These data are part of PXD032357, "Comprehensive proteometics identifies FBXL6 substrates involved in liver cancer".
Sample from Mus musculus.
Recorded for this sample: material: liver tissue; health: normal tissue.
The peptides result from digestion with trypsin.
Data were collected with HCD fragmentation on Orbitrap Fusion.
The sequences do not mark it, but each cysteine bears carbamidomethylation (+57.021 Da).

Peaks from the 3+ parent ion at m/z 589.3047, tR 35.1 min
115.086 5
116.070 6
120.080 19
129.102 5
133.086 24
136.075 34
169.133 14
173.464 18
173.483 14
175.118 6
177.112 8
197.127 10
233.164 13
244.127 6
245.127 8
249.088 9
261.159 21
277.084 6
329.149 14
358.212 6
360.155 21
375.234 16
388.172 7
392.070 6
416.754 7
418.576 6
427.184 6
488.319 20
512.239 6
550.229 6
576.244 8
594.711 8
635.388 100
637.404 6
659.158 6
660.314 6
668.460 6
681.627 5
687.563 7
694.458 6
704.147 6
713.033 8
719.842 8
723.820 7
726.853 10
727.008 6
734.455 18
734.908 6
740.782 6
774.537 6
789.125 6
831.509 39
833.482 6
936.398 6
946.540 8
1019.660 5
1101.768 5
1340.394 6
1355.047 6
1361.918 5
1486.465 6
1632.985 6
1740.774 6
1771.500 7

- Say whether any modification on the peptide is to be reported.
  Yes, it has oxidation on M1 and a diglycine remnant of ubiquitin on K4.

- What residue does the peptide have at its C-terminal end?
  Arginine (R)

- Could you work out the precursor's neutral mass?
  With 1.00728 as the proton mass, (m/z − 1.00728) × 3 = 1764.892 Da.

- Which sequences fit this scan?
  M[Oxidation]EGK[GG]PFDPVFILSR (firm, 99%)

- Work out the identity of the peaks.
  635.388: y5
831.509: y7
360.155: int(PFD)
488.319: y4
120.080: imm(F)
734.455: y6
375.234: y3
249.088: a2
576.244: b4
946.540: y8
245.127: y2-NH3
358.212: y3-NH3
175.118: y1
277.084: b2